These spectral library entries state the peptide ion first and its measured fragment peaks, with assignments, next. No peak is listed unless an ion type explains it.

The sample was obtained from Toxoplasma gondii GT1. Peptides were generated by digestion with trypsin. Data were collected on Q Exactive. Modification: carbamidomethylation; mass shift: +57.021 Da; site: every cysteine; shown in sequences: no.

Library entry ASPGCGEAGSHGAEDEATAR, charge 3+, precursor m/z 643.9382
	'159.076','10' b2
	'175.119','14' y1
	'315.112','9' int PGC
	'528.738','13' y10++
	'547.279','9' y5
	'591.247','100' y18+++
	'636.283','23' y13++
	'662.308','10' y6
	'691.801','8' y14-H2O++
	'729.315','17' y15++
	'729.815','23' y15++ 13C
	'791.347','15' y7
	'809.330','23' y16++
	'829.343','10' y17-NH3++
	'837.837','39' y17++
	'838.346','44' y17++ 13C
	'862.400','15' y8
	'886.362','18' y18++
	'886.869','23' y18++ 13C
	'919.413','40' y9
Confidence in the match: 99%

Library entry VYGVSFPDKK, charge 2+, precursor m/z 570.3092
	'84.081','24' imm(K-NH3)
	'120.081','11' imm(F)
	'129.102','100' y1-H2O
	'130.086','6' y1-NH3
	'136.076','36' imm(Y)
	'147.113','10' y1
	'235.145','22' a2
	'263.140','6' b2
	'275.208','6' y2
	'320.159','9' b3
	'341.182','6' int PDK
	'487.290','12' y4
	'520.776','7' y9++
	'721.386','14' y6
	'877.478','21' y8
Confidence in the match: 99%

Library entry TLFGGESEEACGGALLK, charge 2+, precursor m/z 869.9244
	'120.081','79' imm(F)
	'129.102','30' y1-H2O
	'130.086','16' y1-NH3
	'147.113','25' y1
	'187.144','100' a2
	'215.139','61' b2
	'244.093','11' int GGE
	'260.196','14' y2
	'262.118','12' int FGG
	'391.161','13' int FGGE
	'558.359','26' y6
	'718.392','31' y7
	'789.431','37' y8
	'918.476','41' y9
	'1047.512','25' y10
	'1134.545','61' y11
	'1263.588','18' y12
	'1377.630','49' y14
	'1378.637','52' y14 13C
	'1524.706','30' y15
Confidence in the match: 99%

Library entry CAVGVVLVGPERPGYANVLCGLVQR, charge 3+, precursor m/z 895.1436
	'204.080','26' a2
	'232.075','37' b2
	'256.165','7' int VGV
	'303.147','6' a3
	'327.201','5' int NVL
	'331.143','33' b3
	'369.249','5' int GVVL
	'388.163','27' b4
	'459.237','14' a5
	'487.232','20' b5
	'558.303','6' a6
	'586.300','13' b6
	'671.385','4' a7
	'699.383','11' b7
	'732.379','5' y6
	'801.927','8' y14++
	'802.434','8' y14++ 13C
	'845.462','5' y7
	'914.976','31' y16++
	'943.486','100' y17++
	'993.021','57' y18++
	'1049.561','59' y19++
	'1099.098','81' y20++
	'1148.641','14' y21++
	'1177.147','65' y22++
	'1226.682','28' y23++
	'1446.751','12' y13
Confidence in the match: 99%

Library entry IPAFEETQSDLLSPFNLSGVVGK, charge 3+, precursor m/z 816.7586
	'201.123','10' int LS
	'204.134','24' y2
	'211.144','12' b2
	'217.133','14' int PF-CO
	'245.127','10' int PF
	'256.165','38' int GVV
	'303.202','18' y3
	'359.171','16' int PFN
	'445.204','12' int PAFE
	'459.297','11' y5
	'472.251','9' int PFNL
	'509.289','34' y10++
	'546.325','30' y6
	'552.809','15' y11++
	'558.290','10' b5
	'559.290','12' int PFNLS
	'574.249','11' int PAFEE
	'659.411','14' y7
	'687.330','20' b6
	'770.371','11' b7-H2O
	'773.449','25' y8
	'788.382','10' b7
	'898.423','8' b8-H2O
	'916.436','19' b8
	'920.518','20' y9
	'1017.569','84' y10
	'1100.485','13' b10-H2O
	'1104.604','50' y11
	'1118.498','100' b10
	'1203.585','8' a11
	'1217.682','14' y12
	'1231.579','28' b11
Confidence in the match: 99%